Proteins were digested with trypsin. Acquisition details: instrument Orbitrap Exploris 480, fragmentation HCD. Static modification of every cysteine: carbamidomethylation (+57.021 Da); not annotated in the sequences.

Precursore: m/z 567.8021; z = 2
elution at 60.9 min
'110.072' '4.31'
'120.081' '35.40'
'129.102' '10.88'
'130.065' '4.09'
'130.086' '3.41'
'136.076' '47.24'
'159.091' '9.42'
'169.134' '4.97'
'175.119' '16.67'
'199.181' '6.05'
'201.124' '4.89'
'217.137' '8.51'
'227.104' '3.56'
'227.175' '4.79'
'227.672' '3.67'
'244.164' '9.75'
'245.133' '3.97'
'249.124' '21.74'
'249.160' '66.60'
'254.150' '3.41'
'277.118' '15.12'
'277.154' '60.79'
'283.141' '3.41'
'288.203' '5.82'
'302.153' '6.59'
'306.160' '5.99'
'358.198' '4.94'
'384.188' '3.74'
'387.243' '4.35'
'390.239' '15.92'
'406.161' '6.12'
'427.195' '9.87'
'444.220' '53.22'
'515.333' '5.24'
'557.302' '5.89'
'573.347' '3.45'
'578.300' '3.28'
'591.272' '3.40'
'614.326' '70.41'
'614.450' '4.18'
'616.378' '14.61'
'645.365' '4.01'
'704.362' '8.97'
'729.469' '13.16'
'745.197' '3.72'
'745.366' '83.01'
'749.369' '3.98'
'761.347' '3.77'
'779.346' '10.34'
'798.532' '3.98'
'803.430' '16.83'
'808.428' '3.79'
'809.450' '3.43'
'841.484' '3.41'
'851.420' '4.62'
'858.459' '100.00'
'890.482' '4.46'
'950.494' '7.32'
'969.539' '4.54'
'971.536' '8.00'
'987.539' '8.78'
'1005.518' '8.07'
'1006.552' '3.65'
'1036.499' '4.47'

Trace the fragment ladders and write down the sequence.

At charge 2+, a precursor m/z of 567.8021 gives a neutral mass of 1133.590 Da.

y series, reading in from the C-terminus, initial value water plus a proton (19.018):
y1 175.119: +156.101 = R
y? 444.220: +269.101 = an unread stretch
y? 557.302: +113.082 = L/I
y? 614.326: +57.024 = G
y? 745.366: +131.040 = M
y? 858.459: +113.093 = L/I
y? 971.536: +113.077 = L/I
From the final y ion to the whole peptide (MH+): 163.06 = Y

b series, N-terminal residue first, counted from a proton (1.007):
b2 277.154: +276.147 = tentatively L/I + Y, order unknown
b3 390.239: +113.085 = L/I
b5 578.300: +188.061 = tentatively G + M, or S + T, order unknown

Putting the steps together: YLLMGL[269.101]R. This is not a full sequence. Read L as L or I.

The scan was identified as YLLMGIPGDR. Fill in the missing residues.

- PGD: calculated 269.101, observed 269.101
Total: 1133.590 Da calculated, 1133.590 Da from the precursor.

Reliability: 99%
Marked peaks: imm. Y (136.076), y1 (175.119), int. LL-CO (199.181), int. LM-CO (217.137), int. LL (227.175), int. LM (245.133), a2 (249.160), b2 (277.154), int. LMG (302.153), b3 (390.239), y4-NH3 (427.195), y4 (444.220), y5 (557.302), b5 (578.300), y6 (614.326), y7 (745.366), y8 (858.459), y9 (971.536)